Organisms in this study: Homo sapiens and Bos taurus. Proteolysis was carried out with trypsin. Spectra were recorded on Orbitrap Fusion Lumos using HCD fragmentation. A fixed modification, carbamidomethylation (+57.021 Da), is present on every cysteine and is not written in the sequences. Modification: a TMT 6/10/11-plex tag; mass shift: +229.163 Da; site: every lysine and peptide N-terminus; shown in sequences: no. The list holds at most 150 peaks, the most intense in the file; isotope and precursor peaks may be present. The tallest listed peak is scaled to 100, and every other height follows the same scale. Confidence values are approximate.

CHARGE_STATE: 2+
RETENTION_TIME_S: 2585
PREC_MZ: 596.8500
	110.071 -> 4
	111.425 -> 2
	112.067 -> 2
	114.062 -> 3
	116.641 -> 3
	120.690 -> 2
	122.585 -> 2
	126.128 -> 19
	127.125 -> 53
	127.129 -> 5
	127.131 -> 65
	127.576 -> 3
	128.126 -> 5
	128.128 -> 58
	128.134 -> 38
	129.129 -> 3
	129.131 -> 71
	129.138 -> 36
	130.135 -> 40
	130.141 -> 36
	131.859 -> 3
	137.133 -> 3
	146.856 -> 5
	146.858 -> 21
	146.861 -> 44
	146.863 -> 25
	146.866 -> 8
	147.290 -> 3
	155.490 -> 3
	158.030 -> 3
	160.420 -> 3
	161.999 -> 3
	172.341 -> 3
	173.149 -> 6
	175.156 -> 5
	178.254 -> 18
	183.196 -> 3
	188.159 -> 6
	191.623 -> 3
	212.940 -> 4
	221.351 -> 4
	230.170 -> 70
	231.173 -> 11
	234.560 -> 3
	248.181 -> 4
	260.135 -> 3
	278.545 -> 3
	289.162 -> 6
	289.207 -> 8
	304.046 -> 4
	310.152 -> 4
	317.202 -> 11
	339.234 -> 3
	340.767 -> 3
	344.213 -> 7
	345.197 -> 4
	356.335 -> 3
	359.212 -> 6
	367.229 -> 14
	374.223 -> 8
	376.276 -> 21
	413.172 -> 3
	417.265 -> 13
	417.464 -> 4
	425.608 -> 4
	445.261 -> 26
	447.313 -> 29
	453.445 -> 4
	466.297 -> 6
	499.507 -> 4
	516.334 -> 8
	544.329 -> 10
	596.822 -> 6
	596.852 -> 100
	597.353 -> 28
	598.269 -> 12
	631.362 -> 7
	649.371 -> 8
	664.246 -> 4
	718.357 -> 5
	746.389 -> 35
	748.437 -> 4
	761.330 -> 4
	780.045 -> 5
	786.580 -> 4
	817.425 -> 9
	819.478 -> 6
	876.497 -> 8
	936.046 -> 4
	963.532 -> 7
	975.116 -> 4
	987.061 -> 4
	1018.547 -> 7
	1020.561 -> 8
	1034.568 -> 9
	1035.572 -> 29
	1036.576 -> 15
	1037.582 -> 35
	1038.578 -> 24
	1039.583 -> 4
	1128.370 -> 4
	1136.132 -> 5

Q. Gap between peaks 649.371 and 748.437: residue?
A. A residue mass of 99.068, that of valine (V), matches the observed gap of 99.066.

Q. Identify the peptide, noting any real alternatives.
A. SGAVSDAK, very high, 99%

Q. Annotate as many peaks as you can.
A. 596.852 = prec²⁺, 129.131 = tag reporter, 230.170 = cleaved tag, 127.131 = tag reporter, 128.128 = tag reporter, 127.125 = tag reporter, 130.135 = tag reporter, 128.134 = tag reporter, 130.141 = tag reporter, 129.138 = tag reporter, 746.389 = b6, 447.313 = y2, 597.353 = prec²⁺+i, 445.261 = b3, 376.276 = y1, 126.128 = tag reporter, 417.265 = a3, 231.173 = cleaved tag+i, 317.202 = b1, 544.329 = b4, 817.425 = b7, 374.223 = b2, 876.497 = y7, 516.334 = a4, 289.207 = a1, 649.371 = y4, 631.362 = b5, 819.478 = y6, 128.126 = tag reporter, 127.129 = tag reporter, 748.437 = y5, 129.129 = tag reporter